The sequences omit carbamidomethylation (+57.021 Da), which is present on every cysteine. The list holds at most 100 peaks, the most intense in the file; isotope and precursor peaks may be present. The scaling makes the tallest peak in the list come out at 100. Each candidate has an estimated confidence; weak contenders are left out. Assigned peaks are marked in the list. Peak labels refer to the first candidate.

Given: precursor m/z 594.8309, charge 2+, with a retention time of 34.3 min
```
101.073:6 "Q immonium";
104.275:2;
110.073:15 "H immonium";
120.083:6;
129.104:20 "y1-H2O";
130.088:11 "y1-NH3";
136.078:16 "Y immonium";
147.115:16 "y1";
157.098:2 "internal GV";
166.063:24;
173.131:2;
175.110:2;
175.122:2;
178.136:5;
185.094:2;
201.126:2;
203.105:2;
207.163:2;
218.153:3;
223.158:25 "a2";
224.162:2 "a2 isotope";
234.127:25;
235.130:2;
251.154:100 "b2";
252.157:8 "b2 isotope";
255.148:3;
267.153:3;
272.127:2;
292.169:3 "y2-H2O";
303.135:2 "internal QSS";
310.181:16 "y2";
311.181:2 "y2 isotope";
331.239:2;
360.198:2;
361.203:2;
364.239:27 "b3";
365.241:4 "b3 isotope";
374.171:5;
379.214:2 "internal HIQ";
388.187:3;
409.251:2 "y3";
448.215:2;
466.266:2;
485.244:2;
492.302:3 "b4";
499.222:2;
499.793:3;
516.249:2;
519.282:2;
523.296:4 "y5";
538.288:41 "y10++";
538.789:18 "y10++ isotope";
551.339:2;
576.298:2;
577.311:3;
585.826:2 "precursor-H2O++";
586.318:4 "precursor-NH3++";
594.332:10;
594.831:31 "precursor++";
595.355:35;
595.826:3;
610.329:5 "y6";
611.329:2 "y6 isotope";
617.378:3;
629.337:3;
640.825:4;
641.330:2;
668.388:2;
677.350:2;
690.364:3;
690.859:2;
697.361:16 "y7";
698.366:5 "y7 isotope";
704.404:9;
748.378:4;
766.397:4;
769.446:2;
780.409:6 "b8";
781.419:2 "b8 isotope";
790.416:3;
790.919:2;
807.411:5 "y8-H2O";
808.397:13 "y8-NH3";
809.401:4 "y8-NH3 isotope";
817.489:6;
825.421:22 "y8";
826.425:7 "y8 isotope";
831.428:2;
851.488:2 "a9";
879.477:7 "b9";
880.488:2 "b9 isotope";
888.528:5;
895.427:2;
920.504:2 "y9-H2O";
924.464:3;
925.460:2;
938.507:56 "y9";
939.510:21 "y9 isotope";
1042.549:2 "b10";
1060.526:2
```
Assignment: LHIQSSGGVYK (secure, 99%)
Formula: C53H85N15O16
Calculated mass: 1187.6299 Da
Bonds covered: 9 of 10
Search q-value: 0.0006
Taxon: Carnobacterium maltaromaticum
Residues whose order the peaks leave open: none

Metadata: Enzyme: trypsin. Note that the data were acquired on Q Exactive HF-X with HCD fragmentation.